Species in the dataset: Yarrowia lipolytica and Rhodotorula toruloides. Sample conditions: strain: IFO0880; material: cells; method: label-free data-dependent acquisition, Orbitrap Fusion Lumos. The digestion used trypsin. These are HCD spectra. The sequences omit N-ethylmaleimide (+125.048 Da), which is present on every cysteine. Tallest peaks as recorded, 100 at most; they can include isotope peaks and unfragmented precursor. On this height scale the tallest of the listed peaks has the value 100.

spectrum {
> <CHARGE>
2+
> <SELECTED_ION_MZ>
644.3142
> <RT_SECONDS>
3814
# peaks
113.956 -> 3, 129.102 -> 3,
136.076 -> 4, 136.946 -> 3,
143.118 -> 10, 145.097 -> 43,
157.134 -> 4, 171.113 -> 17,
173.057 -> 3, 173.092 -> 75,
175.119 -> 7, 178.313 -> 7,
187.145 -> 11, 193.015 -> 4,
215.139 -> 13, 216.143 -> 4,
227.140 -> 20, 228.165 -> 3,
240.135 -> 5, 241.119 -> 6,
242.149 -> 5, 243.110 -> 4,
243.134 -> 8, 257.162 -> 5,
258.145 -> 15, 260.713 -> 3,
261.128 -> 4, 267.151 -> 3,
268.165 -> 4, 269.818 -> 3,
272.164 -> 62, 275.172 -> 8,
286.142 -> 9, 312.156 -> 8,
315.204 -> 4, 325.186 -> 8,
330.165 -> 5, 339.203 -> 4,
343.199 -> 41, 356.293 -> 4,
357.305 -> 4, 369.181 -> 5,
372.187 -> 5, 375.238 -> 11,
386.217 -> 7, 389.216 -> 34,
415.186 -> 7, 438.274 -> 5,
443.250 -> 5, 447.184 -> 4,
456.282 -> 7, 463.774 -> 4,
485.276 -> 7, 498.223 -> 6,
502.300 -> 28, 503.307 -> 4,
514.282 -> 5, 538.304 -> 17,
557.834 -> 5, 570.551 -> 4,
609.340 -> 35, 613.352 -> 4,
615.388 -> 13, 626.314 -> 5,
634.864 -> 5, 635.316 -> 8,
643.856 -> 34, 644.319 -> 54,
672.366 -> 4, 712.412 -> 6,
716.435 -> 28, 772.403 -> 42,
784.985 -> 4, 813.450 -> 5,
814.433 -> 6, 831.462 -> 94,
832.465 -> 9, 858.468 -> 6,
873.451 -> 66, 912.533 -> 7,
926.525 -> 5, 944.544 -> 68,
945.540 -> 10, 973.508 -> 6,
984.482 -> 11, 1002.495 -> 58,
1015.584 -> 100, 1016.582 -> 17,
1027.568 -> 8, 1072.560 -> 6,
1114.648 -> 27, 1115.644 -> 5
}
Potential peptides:
  N[Deamidated]GLETYAYSLR 98%
PTMs: deamidation on N1
Elemental formula: C57H86N14O20
Theoretical neutral mass: 1286.6143 Da
Mass error: -0.3 ppm
Intensity explained: 26%
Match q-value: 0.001
Measured neutral mass: 1286.614 Da
Ion assignments: 873.451 = y7, 1002.495 = y8, 644.319 = precursor(2+), 772.403 = y6, 609.340 = y5, 538.304 = y4, 258.145 = a3, 984.482 = y8-H2O, 375.238 = y3, 286.142 = b3, 635.316 = precursor-H2O(2+), 415.186 = b4, 175.119 = y1, 498.223 = b5-H2O, 136.076 = immonium Y, 173.057 = b2